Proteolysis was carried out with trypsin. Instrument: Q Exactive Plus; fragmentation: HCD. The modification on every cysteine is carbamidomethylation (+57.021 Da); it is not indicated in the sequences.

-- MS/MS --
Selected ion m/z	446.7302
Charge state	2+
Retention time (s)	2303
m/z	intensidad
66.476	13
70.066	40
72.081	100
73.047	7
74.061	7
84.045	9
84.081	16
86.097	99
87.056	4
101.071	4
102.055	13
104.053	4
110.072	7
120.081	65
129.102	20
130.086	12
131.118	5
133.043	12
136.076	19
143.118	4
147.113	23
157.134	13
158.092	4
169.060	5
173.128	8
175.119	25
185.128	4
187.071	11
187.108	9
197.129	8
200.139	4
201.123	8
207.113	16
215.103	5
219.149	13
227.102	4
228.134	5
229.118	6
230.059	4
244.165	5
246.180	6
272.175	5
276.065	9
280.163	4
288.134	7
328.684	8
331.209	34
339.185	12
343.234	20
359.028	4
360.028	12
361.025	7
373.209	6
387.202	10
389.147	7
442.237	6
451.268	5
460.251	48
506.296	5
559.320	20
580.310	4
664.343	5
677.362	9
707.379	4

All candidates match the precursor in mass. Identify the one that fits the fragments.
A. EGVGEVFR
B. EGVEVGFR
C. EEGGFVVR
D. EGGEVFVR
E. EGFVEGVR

E fits best. The b and y ions that match come to 2 for A, 2 for B, 1 for C, 2 for D and 6 for E.

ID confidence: 99%
Fragment annotation: {"V immonium": 72.08, "E-18 immonium": 84.05, "a1": 102.06, "F immonium": 120.08, "y1-17": 158.09, "b2-18": 169.06, "y1": 175.12, "b2": 187.07, "y5^2+": 280.16, "y3": 331.21, "y4-18": 442.24, "y4": 460.25, "y5": 559.32}